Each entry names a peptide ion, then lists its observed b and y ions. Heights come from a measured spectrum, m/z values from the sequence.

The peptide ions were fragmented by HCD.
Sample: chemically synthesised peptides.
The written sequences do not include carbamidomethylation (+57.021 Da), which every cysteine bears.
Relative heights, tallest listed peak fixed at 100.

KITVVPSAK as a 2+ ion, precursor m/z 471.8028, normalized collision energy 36
147.113 7 y1
218.150 10 y2
242.186 5 b2
305.182 8 y3
343.234 1 b3
402.235 100 y4
442.302 2 b4
501.303 15 y5
541.371 4 b5
600.372 4 y6
701.419 26 y7
725.456 1 b7
796.493 1 b8
814.503 7 y8

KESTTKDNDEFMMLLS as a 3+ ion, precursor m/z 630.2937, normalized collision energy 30
106.050 22 y1
219.134 42 y2
258.145 4 b2
274.140 2 b5^2
345.177 2 b3
446.225 4 b4
510.236 2 b9^2
547.272 10 b5
574.757 5 b10^2
648.291 29 b11^2
675.367 3 b6
713.811 97 b12^2
779.332 100 b13^2
790.394 5 b7
835.874 45 b14^2
892.416 3 b15^2
1019.464 4 b9
1148.507 3 b10
1295.575 2 b11

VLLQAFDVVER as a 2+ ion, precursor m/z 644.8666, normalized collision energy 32
175.119 13 y1
213.160 82 b2
304.162 8 y2
326.244 11 b3
382.701 1 y6^2
403.230 12 y3
454.302 3 b4
482.248 3 y8^2
502.298 23 y4
525.340 4 b5
538.790 4 y9^2
595.332 1 y10^2
617.325 24 y5
764.394 52 y6
787.435 1 b7
835.431 100 y7
963.489 52 y8
1076.573 45 y9
1189.658 4 y10

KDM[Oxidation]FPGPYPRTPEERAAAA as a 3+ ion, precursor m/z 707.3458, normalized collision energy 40
161.092 12 y2
244.129 15 b2
318.147 7 b5^2
391.165 4 b3
459.267 19 y5
538.233 3 b4
584.807 11 y11^2
588.310 29 y6
653.816 4 b11^2
692.307 8 b6
714.865 12 y13^2
717.353 4 y7
743.376 21 y14^2
791.902 100 y15^2
814.405 25 y8
865.436 20 y16^2
915.453 10 y9
996.468 4 y18^2
1306.625 4 b11

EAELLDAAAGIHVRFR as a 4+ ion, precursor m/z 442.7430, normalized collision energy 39
175.119 48 y1
201.087 19 b2
322.187 11 y2
330.130 23 b3
357.712 25 y5^2
442.764 64 y7^2
478.283 100 y8^2
478.288 100 y3
513.801 59 y9^2
549.320 39 y10^2
577.357 8 y4
606.833 25 y11^2
663.375 6 y12^2
671.325 5 b6
714.416 7 y5

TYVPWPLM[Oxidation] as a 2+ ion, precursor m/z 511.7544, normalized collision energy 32
166.053 84 y1
265.118 55 b2
279.137 18 y2
364.187 8 b3
376.190 100 y3
461.239 9 b4
562.269 11 y4
659.322 16 y5
758.391 10 y6

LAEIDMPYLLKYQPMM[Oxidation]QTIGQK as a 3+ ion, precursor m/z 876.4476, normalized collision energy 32
147.113 10 y1
185.128 100 b2
275.171 3 y2
314.171 94 b3
332.193 32 y3
427.255 7 b4
445.277 14 y4
525.260 14 y9^2
542.282 16 b5
546.325 15 y5
673.323 8 b6
674.383 5 y6
725.886 10 b12^2
734.868 11 y12^2
791.410 9 y13^2
821.419 10 y7
847.952 10 y14^2
929.484 8 y15^2
952.459 8 y8
978.010 66 y16^2
1041.509 3 b17^2
1043.530 24 y17^2
1046.523 4 b9
1049.512 80 y9
1101.044 24 y18^2
1157.586 14 y19^2
1177.570 15 y10
1222.107 11 y20^2
1257.626 6 y21^2
1340.634 33 y11
1450.765 25 b12
1468.729 17 y12
1578.824 4 b13
1581.813 8 y13

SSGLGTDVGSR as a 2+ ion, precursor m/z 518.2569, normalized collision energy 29
175.071 11 b2
175.119 2 y1
232.093 23 b3
262.151 1 y2
317.661 1 y6^2
319.172 10 y3
345.177 6 b4
346.172 1 y7^2
402.198 1 b5
402.714 2 y8^2
418.241 15 y4
431.225 2 y9^2
474.741 1 y10^2
503.246 1 b6
533.268 13 y5
618.273 1 b7
634.315 16 y6
691.337 100 y7
717.341 1 b8
804.421 9 y8
861.442 25 y9
948.474 1 y10